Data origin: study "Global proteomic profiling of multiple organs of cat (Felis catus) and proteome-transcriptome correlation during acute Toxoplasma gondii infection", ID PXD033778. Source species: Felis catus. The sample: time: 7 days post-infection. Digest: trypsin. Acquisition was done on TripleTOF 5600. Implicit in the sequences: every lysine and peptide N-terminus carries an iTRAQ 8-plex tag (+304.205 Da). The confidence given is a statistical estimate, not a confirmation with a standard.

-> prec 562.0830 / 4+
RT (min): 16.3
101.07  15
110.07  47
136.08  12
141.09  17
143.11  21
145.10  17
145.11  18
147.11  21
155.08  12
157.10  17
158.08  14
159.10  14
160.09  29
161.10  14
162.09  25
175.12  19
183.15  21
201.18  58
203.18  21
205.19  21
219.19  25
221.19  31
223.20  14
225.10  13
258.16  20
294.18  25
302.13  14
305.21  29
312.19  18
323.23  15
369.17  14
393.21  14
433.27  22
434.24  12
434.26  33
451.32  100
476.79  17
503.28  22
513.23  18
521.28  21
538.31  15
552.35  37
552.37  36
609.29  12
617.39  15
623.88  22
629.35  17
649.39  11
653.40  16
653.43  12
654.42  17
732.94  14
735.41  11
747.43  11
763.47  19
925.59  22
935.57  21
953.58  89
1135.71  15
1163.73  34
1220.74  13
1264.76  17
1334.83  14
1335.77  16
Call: ESKPLTAEQTTK, 0.99
Modifications: only the fixed ones | Bonds covered: 8 of 11 | Species: Felis catus | Order not fixed by the main ion series: P4-L5, A7-E8, Q9-T10
Annotated peaks:
* 101.07 = immonium Q
* 294.18 = int. PLT-H2O
* 302.13 = int. TAE
* 305.21 = tag ion
* 312.19 = int. PLT
* 434.26 = b1
* 451.32 = y1
* 503.28 = b2-H2O
* 521.28 = b2
* 552.37 = y2
* 617.39 = int. SKP
* 623.88 = b6-H2O(2+)
* 732.94 = b8(2+)
* 763.47 = y4-H2O
* 925.59 = a3
* 935.57 = b3-H2O
* 953.58 = b3
* 1163.73 = b5
* 1264.76 = b6